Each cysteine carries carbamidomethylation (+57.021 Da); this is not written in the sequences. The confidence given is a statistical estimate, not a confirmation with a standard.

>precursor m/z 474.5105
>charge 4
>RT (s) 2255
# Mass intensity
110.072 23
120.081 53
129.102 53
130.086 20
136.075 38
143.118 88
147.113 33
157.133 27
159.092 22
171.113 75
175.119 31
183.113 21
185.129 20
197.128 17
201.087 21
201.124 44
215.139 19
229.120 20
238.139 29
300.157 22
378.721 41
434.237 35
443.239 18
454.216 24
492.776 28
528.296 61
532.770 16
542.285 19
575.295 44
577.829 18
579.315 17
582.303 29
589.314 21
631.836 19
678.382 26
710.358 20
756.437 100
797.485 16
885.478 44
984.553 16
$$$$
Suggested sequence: VAELEAQVAVEPVRAGEK [99%]
Calculated monoisotopic mass: 1894.0160 Da
Precursor mass error: -1.6 ppm
Bond coverage: 9 of 17
Protein: Homer protein homolog 3 (Homer3, Q99JP6)
Species: Mus musculus
Order not fixed by the main ion series: V1-A2, L4-E5, A6-Q7, P12-E17
Peaks accounted for:
129.102,y1-H2O
130.086,y1-NH3
143.118,a2
147.113,y1
171.113,b2
197.128,internal PV
201.087,internal AE
201.124,internal VE-CO
229.120,internal VE
300.157,b3
378.721,y7^2
434.237,y8-H2O^2
443.239,y8^2
492.776,y9^2
528.296,y10^2
542.285,b5
577.829,y11^2
756.437,y7
885.478,y8
984.553,y9

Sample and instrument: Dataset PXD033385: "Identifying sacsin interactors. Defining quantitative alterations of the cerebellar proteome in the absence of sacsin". The study's record names Homo sapiens and Mus musculus. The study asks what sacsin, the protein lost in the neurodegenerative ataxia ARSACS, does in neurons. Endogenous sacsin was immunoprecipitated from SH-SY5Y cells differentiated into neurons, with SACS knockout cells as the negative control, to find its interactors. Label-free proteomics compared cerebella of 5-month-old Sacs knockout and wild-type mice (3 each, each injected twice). Recorded for this sample: strain: C57BL/6; material: cerebellum; genotype: wild type; extract: whole tissue lysate (8 M urea); method: Orbitrap Exploris 480. The proteins underwent trypsin digestion. These are HCD spectra.